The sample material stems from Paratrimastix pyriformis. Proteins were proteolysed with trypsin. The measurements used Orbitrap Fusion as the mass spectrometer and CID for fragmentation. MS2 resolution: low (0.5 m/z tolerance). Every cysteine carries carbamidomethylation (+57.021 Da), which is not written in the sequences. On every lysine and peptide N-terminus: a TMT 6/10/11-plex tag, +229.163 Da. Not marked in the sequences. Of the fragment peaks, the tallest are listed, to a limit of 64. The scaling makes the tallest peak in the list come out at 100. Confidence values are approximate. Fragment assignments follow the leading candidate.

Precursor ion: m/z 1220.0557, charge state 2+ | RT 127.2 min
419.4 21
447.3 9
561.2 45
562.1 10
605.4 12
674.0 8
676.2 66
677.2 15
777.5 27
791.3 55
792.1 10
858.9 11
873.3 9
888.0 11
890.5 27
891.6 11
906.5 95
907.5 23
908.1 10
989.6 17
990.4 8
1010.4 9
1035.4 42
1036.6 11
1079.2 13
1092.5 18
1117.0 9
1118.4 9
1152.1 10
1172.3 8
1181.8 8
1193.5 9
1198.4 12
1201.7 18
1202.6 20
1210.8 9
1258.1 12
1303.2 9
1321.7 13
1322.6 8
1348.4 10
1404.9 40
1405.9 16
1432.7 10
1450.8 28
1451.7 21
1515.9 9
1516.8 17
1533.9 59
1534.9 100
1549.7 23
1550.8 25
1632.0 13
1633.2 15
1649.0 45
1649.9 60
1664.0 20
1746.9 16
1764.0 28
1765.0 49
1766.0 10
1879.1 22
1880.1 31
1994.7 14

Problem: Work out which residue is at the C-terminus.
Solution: Arginine (R).

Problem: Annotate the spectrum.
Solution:
ion	m/z
y3 +MLR	419.4
y5 +AD	605.4
y7 +TA	777.5
y8 +L	890.5
y9 +V	989.6
y12 2+ +TQE	674.0
y13 +G	1404.9
y14 +E	1533.9
y15 +D	1649.0
y17 +DD	1879.1
b3 +SED	561.2
b5 +DD	791.3
b6 +D	906.5
b7 +E	1035.4
b8 +G	1092.5
b9 +T	1193.5
b10 +Q	1321.7
b11 +E	1450.8
b12 +V	1549.7
y14-H2O	1515.9
y14-NH3	1516.8
b11-H2O	1432.7
b4 or y6	676.2
b14-NH3 or y16-NH3	1746.9
y16 or b14	1764.0
b3 13C	562.1
y8 13C	891.6
b6 13C	907.5
y9 13C	990.4
b7 13C	1036.6
b10 13C	1322.6
y13 13C	1405.9
b11 13C	1451.7
b12 13C	1550.8
y17 13C	1880.1

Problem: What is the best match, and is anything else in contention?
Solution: SEDDDDEGTQEVLTAADMLR [confident, 99%]

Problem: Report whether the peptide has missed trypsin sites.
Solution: Zero.

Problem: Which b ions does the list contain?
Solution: b3, b5, b6, b7, b8, b9, b10, b11 and b12.